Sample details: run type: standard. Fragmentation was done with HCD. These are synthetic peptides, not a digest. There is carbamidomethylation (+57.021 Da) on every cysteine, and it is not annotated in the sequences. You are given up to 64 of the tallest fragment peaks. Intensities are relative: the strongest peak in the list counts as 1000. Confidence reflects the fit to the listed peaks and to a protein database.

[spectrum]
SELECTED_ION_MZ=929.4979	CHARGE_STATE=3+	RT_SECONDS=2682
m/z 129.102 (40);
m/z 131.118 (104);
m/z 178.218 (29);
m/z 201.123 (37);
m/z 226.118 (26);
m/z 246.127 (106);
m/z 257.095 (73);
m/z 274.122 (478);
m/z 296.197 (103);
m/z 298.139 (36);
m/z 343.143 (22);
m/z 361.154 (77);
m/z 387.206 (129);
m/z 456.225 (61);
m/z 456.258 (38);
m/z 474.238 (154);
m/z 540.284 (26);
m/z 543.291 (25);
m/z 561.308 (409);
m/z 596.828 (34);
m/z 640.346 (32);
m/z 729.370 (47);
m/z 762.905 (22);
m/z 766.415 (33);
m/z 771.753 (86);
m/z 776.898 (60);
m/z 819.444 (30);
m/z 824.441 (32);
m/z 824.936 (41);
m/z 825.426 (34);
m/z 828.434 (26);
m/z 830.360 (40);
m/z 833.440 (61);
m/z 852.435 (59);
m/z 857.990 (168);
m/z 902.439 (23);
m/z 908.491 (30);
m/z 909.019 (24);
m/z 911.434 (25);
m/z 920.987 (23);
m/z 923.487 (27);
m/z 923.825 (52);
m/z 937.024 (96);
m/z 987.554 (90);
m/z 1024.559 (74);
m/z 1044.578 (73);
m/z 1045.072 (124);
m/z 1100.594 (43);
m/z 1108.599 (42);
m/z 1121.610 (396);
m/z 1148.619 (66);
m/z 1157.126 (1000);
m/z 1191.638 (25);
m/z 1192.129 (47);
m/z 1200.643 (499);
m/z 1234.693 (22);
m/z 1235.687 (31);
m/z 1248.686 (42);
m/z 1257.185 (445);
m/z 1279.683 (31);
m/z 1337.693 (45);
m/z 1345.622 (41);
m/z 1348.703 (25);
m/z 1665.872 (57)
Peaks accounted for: y4 456.258, y5 543.291, y6 729.370, y7 828.434, y9 1024.559, y10 1121.610, y10++ 561.308, y11 1234.693, y15++ 857.990, y17++ 937.024, y18++ 987.554, y19++ 1044.578, y20++ 1108.599, y21++ 1157.126, y22++ 1200.643, y23++ 1257.185, b2 274.122, b3 387.206, b4 474.238, b14++ 776.898, b15 1665.872, b15++ 833.440, y21-NH3++ 1148.619, y22-H2O++ 1191.638, y22-NH3++ 1192.129, b4-H2O 456.225, b15-H2O++ 824.441, a2 246.127, p-H2O+++ 923.487, p-NH3+++ 923.825, LS internal 201.123, PQ internal 226.118, PVV internal 296.197, CLS-H2O internal 343.143, CLS internal 361.154, b15-H2O++ M+1 824.936, y19++ M+1 1045.072, y11 M+1 1235.687
Peptide: LCLSPQNTGTPQRVLPPVVWSPPSR (secure, 99%)
PTMs: only the fixed ones
Elemental formula: C124H200N36O35S
Calculated monoisotopic mass: 2785.4698 Da
Explained intensity: 84%
Residues the ladder does not order: L1-C2, G9-T10, P11-V14, P17-V18, P22-R25